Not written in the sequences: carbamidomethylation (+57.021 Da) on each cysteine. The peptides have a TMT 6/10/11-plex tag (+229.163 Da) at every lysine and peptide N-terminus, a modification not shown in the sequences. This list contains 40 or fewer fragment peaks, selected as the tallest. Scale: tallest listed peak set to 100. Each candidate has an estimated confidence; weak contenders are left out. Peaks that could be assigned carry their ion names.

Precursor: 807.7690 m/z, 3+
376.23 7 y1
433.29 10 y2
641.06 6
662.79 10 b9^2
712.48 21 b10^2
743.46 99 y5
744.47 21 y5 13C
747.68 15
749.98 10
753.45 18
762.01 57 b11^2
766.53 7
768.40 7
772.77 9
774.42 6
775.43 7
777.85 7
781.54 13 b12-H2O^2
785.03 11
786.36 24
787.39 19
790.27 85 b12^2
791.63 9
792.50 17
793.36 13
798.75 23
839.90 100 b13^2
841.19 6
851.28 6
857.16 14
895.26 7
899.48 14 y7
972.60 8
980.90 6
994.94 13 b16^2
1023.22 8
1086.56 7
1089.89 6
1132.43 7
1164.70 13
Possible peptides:
* AETPEYCIMVVGVPNVGK	about even
Observed mass: 2420.285 Da

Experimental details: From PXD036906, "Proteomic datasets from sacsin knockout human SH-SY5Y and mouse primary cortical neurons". Material from Mus musculus was analysed. The peptides result from digestion with trypsin. Dissociation method: CID. Fragment masses are of low resolution, good to about 0.5 m/z.